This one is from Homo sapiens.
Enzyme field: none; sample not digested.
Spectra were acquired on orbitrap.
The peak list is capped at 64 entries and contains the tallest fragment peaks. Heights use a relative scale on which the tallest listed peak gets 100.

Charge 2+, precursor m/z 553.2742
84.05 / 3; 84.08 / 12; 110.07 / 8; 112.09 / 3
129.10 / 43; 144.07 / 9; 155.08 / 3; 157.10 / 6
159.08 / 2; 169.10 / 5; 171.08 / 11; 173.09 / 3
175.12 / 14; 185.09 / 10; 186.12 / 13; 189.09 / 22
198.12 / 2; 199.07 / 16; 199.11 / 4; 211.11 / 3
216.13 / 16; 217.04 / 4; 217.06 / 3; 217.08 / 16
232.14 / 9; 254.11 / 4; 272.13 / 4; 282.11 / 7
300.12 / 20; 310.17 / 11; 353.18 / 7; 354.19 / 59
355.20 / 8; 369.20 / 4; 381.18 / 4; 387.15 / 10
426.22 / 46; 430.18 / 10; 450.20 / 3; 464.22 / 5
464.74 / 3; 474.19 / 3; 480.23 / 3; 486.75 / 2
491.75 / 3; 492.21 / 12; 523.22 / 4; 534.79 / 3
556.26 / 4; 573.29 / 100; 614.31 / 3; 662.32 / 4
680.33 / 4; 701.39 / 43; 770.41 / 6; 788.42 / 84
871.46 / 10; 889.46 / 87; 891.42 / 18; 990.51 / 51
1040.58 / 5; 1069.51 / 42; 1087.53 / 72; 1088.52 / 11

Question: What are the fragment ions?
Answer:
- 84.08: imm. K-NH3
- 110.07: imm. H
- 112.09: imm. R-NH3
- 175.12: y1
- 189.09: a2
- 198.12: int(SK-H2O)
- 199.07: b2-H2O
- 216.13: int(SK)
- 217.08: b2
- 232.14: y2
- 300.12: b3-H2O
- 369.20: y3
- 387.15: b4-H2O
- 426.22: y4
- 486.75: y9-H2O^2
- 556.26: y5-NH3
- 573.29: y5
- 662.32: b6-H2O
- 680.33: b6
- 701.39: y6
- 770.41: y7-H2O
- 788.42: y7
- 871.46: y8-H2O
- 889.46: y8
- 990.51: y9

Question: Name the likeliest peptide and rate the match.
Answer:
#1 DTTSKFGHGR, probability 99%

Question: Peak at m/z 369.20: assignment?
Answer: m/z 369.20 is due to y3, that is, the last 3 residues (HGR), charge 1+.

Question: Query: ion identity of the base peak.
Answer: That's y5 at m/z 573.29, in other words the last 5 residues (FGHGR), charge 1+.